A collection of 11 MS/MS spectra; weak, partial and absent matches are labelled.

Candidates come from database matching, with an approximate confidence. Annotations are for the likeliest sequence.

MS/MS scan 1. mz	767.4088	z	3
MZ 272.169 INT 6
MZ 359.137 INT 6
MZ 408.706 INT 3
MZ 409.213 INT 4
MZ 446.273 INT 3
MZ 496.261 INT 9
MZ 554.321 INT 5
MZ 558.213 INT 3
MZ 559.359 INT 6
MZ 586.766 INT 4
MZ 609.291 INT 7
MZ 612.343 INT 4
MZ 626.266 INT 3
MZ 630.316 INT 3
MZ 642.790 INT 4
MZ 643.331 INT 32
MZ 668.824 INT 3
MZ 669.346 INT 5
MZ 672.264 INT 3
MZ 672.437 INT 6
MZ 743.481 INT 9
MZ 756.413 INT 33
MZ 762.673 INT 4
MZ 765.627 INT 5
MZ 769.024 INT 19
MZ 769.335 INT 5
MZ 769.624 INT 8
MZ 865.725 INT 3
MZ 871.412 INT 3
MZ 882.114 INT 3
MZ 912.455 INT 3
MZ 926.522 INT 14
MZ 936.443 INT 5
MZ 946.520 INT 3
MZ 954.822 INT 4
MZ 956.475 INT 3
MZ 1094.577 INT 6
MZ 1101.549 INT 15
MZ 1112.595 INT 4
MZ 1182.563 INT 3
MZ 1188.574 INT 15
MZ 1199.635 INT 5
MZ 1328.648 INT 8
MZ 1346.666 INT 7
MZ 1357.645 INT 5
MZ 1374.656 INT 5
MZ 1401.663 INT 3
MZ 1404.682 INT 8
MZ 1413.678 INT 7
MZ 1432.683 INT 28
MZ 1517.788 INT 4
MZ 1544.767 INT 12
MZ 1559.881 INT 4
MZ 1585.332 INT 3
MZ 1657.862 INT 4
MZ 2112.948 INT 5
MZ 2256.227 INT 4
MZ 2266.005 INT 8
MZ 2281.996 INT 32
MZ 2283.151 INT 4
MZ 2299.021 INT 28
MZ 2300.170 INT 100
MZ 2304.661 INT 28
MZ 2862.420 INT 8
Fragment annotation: y2 at 272.169 | y4 at 496.261 | y5 at 643.331 | y6 at 756.413 | y8 at 926.522 | y9 at 1112.595 | y10 at 1199.635 | b4 at 554.321 | b5 at 669.346 | b6^2 at 408.706 | b9 at 1101.549 | b10 at 1188.574 | b11 at 1374.656 | b13 at 1544.767 | b14 at 1657.862 | y9-H2O at 1094.577 | b11-NH3 at 1357.645 | b12-H2O at 1413.678 | a11 at 1346.666 | p at 2300.170
Candidate sequences:
  IRFHDFLGDSWGILFSHPR, probability 0.90
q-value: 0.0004; From protein: Peroxiredoxin-6 (PRDX6, P30041); Position in protein: 23-41

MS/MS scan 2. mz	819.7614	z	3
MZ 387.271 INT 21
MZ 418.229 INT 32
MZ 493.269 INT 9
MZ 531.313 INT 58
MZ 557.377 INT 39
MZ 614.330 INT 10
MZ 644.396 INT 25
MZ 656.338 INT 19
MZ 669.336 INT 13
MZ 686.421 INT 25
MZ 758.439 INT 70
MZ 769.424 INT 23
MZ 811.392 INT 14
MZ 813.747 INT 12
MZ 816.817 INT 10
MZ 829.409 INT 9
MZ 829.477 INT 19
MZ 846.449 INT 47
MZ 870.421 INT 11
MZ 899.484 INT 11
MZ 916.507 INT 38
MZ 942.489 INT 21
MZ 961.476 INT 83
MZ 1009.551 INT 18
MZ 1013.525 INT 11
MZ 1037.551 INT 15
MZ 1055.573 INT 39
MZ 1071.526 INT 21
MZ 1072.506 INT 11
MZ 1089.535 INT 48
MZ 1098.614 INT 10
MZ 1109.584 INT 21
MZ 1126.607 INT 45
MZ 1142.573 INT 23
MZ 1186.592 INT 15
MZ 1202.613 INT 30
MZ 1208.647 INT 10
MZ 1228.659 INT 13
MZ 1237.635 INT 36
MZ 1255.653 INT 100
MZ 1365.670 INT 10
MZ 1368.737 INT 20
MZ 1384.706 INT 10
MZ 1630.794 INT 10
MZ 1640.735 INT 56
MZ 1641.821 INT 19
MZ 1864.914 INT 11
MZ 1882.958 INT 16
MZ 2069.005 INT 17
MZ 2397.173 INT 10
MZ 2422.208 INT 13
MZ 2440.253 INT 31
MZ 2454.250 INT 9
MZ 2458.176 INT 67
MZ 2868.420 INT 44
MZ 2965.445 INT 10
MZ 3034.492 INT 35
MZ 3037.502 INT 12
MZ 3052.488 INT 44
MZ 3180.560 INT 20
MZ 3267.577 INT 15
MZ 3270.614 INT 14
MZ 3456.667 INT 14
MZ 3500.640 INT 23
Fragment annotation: y3 at 387.271 | y5 at 557.377 | y6 at 686.421 | y7 at 846.449 | y8 at 961.476 | y9 at 1089.535 | y10 at 1202.613 | b7 at 829.409 | b8 at 942.489 | b9 at 1055.573 | b10 at 1126.607 | b11 at 1255.653 | b12 at 1368.737 | y9-H2O at 1071.526 | y9-NH3 at 1072.506 | b7-H2O at 811.392 | b10-NH3 at 1109.584 | b11-H2O at 1237.635 | a10 at 1098.614
Candidate sequences:
  QNLSKEELIAELQDC(+57.02)EGLIVR, probability 0.99
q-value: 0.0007; From protein: D-3-phosphoglycerate dehydrogenase (PHGDH, O43175); Position in protein: 34-54

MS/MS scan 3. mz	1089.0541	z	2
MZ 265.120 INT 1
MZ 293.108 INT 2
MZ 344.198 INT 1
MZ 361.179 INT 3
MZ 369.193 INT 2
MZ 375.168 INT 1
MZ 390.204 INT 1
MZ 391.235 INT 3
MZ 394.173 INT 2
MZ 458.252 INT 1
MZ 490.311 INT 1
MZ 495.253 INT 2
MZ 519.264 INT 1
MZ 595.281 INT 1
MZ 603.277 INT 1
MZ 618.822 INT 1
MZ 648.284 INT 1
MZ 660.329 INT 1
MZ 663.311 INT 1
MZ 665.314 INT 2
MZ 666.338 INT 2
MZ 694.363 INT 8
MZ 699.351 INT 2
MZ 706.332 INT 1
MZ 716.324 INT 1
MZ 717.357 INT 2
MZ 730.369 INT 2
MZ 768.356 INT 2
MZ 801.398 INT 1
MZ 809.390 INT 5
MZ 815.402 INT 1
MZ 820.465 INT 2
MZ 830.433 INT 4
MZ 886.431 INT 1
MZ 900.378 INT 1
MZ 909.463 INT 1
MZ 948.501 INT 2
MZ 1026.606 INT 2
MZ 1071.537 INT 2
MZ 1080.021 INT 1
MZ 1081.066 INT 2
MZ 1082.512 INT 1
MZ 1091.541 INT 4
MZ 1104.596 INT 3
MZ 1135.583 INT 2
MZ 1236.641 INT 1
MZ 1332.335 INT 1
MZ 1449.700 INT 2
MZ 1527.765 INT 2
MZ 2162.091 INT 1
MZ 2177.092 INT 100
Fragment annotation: y3 at 369.193 | y6 at 694.363 | y7 at 809.390 | y11 at 1135.583 | y12 at 1236.641 | y12^2 at 618.822 | b3 at 390.204 | b4-H2O at 519.264 | b9-NH3 at 1082.512 | p at 2177.092
Candidate sequences:
  FLEFQYLTGGLVDPEVHGR, probability 0.90
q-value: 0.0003; From protein: Desmoplakin (DSP, P15924); Position in protein: 2726-2744

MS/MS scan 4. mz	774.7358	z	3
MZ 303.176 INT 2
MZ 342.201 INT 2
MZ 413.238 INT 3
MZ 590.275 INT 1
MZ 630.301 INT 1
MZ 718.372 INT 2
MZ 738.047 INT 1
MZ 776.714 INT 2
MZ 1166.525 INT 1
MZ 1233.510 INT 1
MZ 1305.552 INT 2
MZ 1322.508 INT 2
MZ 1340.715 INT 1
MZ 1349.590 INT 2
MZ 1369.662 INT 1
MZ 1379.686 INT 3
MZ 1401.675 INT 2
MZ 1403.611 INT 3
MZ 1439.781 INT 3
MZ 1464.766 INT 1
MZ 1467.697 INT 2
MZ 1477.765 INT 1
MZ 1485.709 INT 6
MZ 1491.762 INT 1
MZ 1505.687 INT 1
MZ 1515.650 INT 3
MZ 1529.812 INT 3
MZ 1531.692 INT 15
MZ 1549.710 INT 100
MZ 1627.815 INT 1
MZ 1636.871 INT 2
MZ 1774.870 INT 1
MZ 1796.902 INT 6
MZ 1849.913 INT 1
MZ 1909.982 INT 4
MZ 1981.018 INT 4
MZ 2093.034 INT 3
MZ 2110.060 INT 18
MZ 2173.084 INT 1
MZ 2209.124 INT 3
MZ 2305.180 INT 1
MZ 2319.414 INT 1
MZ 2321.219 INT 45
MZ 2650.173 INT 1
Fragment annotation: y5 at 590.275 | y6 at 718.372 | y14 at 1636.871 | y15 at 1796.902 | y16 at 1909.982 | y17 at 1981.018 | y18 at 2110.060 | y19 at 2209.124 | b3 at 342.201 | b4 at 413.238 | b13 at 1491.762 | y18-NH3 at 2093.034
Candidate sequences:
  LVEALC(+57.02)AEHQINLIKVDDNK, probability 0.90
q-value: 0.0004; From protein: Small ribosomal subunit protein eS12 (RPS12, P25398); Position in protein: 64-83

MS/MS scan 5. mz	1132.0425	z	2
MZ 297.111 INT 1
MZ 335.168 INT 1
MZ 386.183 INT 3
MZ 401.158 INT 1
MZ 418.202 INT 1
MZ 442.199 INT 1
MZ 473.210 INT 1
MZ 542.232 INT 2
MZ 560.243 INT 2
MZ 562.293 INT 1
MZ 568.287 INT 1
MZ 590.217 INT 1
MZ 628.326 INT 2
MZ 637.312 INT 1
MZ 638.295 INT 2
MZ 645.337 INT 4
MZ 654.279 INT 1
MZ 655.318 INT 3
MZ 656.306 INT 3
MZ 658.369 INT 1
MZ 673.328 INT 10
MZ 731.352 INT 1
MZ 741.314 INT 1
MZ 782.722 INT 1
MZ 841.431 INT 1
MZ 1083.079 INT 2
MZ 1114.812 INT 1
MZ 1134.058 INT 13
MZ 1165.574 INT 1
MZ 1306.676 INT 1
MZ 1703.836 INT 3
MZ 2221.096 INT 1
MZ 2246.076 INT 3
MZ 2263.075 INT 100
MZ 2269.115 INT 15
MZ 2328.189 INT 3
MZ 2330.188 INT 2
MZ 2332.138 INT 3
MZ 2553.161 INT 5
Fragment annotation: y15 at 1703.836 | b3 at 386.183 | b4 at 473.210 | b5 at 560.243 | b6 at 673.328 | b8 at 841.431 | b5-H2O at 542.232 | b6-H2O at 655.318 | b6-NH3 at 656.306 | a6 at 645.337 | p at 2263.075
Candidate sequences:
  WQASSLPADDLC(+57.02)TENAIMLK, probability 0.90
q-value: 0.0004; From protein: Cytoplasmic dynein 1 heavy chain 1 (DYNC1H1, Q14204); Position in protein: 3562-3581

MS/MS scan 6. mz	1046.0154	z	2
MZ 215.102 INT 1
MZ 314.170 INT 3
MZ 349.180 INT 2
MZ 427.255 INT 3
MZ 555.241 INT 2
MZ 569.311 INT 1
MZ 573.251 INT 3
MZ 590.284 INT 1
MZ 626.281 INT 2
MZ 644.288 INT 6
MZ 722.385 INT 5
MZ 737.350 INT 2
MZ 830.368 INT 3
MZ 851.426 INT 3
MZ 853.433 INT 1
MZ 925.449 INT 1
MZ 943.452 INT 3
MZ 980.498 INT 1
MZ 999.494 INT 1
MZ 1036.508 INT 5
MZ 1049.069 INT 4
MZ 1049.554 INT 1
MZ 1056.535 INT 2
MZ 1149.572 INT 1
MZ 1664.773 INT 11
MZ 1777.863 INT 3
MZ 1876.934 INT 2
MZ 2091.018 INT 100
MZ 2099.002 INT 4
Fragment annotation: y14 at 1664.773 | y15 at 1777.863 | y16 at 1876.934 | b2 at 215.102 | b3 at 314.170 | b4 at 427.255 | p at 2091.018
Candidate sequences:
  DVVLPTYDITHSMLEAMR, probability 0.60

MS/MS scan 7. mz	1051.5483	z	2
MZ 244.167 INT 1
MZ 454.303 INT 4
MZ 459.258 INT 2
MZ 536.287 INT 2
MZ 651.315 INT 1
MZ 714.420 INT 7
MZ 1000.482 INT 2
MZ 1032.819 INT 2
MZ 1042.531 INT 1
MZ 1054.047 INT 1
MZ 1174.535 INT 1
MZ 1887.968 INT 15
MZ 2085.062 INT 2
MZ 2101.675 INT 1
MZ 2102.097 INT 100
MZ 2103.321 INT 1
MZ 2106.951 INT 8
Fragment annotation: y2 at 244.167 | y4 at 454.303 | y6 at 714.420 | y15 at 1887.968 | b4 at 459.258 | p at 2102.097
Candidate sequences:
  TLPFYKDYFNVPYPLPK, probability 0.90
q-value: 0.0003

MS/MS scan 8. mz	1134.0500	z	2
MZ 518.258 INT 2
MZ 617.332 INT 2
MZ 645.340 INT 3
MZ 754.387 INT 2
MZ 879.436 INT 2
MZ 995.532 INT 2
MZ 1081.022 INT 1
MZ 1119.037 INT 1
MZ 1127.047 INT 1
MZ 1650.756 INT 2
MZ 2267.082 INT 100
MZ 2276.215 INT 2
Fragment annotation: y5 at 645.340 | y7 at 879.436 | y13 at 1650.756 | b4 at 518.258 | b5 at 617.332 | b6 at 754.387 | b8 at 995.532 | p at 2267.082
Candidate sequences:
  FLEQVHQLYDDSFPMEIR, probability 0.90
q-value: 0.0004; From protein: Signal transducer and activator of transcription 1-alpha/beta (STAT1, P42224); Position in protein: 14-31

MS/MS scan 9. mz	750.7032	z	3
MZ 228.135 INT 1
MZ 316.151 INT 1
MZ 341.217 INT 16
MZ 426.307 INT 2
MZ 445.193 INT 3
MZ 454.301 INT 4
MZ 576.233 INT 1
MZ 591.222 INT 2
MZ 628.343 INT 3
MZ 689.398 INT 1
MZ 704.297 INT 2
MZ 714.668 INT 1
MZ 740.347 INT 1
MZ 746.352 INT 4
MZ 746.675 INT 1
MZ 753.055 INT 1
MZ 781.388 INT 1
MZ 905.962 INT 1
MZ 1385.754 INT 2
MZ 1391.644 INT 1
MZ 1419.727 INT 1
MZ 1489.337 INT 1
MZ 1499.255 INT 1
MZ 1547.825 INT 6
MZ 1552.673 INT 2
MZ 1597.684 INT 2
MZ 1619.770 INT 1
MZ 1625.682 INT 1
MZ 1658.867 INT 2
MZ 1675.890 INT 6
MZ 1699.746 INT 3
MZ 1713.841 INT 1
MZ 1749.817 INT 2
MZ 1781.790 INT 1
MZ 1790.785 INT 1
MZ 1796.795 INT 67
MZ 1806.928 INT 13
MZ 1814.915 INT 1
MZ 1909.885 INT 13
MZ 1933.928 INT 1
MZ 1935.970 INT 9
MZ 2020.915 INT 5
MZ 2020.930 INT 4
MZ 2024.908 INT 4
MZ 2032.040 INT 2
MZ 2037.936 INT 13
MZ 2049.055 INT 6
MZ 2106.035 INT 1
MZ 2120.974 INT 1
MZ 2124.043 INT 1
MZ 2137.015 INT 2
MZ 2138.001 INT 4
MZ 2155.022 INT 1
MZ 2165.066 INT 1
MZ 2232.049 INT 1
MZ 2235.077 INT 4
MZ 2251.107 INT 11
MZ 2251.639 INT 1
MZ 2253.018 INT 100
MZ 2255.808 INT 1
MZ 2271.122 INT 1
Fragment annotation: y5 at 689.398 | y12 at 1552.673 | y13 at 1699.746 | y14 at 1796.795 | y15 at 1909.885 | y16 at 2037.936 | y17 at 2137.015 | b3 at 341.217 | b4 at 454.301 | y16-NH3 at 2020.915 | a4 at 426.307 | int PFC(+57.02)GE at 591.222 | y17+i at 2138.001
Candidate sequences:
  IVQIPFC(+57.02)GEIDC(+57.02)EDWIKK, probability 0.90
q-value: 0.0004; From protein: Bifunctional glutamate/proline--tRNA ligase (EPRS1, P07814); Position in protein: 1442-1459

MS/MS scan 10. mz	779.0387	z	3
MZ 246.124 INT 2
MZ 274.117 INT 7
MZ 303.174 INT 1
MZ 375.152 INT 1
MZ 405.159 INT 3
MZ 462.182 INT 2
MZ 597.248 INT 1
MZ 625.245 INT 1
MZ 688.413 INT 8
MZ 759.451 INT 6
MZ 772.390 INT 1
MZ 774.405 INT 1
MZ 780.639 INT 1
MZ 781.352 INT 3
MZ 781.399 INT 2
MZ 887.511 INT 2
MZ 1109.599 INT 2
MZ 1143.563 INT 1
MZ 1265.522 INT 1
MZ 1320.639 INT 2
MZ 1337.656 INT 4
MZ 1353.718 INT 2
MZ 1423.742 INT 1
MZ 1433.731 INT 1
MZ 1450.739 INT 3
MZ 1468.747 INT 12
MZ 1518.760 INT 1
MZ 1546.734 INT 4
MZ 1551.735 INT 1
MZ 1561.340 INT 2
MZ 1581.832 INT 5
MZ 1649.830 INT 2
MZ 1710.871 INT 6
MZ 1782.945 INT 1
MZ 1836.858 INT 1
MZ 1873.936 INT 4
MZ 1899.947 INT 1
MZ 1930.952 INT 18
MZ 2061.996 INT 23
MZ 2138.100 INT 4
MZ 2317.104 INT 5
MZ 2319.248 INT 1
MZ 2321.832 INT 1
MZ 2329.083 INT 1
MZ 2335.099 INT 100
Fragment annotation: y8 at 1109.599 | y11 at 1468.747 | y12 at 1581.832 | y13 at 1710.871 | y14 at 1873.936 | y15 at 1930.952 | y16 at 2061.996 | b2 at 274.117 | b3 at 405.159 | b4 at 462.182 | b5 at 625.245 | y11-H2O at 1450.739 | a2 at 246.124 | a5 at 597.248 | p at 2335.099 | int WMG at 375.152
Candidate sequences:
  SWMGYELPFDRHDWIINR, probability 0.90
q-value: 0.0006; From protein: Holocytochrome c-type synthase (HCCS, P53701); Position in protein: 200-217

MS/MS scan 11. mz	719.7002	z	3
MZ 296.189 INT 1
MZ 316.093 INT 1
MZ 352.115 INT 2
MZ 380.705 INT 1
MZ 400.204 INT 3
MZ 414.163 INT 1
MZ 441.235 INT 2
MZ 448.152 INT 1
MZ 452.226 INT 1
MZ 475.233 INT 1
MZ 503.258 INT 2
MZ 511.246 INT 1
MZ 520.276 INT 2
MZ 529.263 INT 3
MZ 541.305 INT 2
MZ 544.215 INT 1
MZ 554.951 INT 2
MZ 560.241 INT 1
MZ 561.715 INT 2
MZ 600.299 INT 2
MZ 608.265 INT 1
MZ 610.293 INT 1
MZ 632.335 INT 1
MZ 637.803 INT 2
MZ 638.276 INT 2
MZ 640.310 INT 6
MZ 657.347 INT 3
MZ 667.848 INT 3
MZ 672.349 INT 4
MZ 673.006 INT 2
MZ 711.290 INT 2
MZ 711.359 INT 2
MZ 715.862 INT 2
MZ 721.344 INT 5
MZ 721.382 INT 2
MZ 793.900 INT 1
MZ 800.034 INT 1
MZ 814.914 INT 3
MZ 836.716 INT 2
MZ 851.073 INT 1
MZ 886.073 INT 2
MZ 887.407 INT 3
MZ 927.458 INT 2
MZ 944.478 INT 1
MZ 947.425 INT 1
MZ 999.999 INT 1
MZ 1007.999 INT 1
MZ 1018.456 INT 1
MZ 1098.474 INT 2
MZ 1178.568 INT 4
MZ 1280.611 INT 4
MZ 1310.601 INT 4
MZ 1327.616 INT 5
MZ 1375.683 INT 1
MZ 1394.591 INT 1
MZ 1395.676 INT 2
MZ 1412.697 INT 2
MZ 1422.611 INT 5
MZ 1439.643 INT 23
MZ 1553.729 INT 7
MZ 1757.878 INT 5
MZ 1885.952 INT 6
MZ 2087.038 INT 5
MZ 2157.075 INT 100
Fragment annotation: y4 at 503.258 | y6^2 at 380.705 | y10^2 at 637.803 | y14^2 at 814.914 | y15 at 1757.878 | y16 at 1885.952 | y17^2 at 1007.999 | b5 at 529.263 | b6 at 600.299 | b5-H2O at 511.246 | p at 2157.075
Candidate sequences:
  AAEKEAALVQQEEEKAEQR, probability 0.90
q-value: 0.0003; From protein: Spliceosome associated factor 3, U4/U6 recycling protein (SART3, Q15020); Position in protein: 583-601

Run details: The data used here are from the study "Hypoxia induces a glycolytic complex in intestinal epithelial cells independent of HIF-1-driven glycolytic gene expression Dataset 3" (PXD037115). Source organism: Homo sapiens. Proteolytic enzyme: trypsin. Spectra from Q Exactive. Fragments with a clear isotope pattern were recalculated as singly charged ions.